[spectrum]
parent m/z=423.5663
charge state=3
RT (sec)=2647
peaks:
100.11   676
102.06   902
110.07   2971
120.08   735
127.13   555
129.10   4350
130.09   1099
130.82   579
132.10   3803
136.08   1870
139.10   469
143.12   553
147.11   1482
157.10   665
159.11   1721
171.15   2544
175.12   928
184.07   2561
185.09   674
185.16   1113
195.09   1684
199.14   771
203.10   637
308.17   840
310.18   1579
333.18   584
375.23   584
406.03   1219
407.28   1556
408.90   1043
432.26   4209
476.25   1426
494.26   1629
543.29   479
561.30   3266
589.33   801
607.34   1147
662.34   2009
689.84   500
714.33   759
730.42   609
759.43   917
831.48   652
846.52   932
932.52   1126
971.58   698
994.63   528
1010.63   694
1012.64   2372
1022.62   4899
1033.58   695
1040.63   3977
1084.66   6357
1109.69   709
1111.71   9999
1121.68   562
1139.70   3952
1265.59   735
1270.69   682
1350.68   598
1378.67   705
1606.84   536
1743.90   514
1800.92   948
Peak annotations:
432.26	y4+
561.30	y5+
136.08	imm Y
494.26	b4+
476.25	b4-H2O+
607.34	b5+
175.12	y1+
102.06	imm E
589.33	b5-H2O+
375.23	y3+
543.29	y5-H2O+
Proposed peptide: KTYTITEGSLR
Certainty: near certain
Modified residues: none
Monoisotopic mass: 1267.6772 Da
Error: -0.1 ppm
Backbone bonds with an ion: 6 of 10

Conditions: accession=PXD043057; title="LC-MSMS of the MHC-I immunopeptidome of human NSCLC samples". Derived from Homo sapiens. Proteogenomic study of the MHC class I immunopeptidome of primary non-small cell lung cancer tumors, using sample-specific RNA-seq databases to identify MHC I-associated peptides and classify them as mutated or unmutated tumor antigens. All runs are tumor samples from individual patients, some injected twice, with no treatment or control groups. Recorded for this sample: material: lung tumor tissue; clinical group: non-small cell lung carcinoma; extract: MHC class I immunoprecipitation (W6/32), eluted peptides. Take into account that no protease digestion was applied to these peptides. Acquired on orbitrap.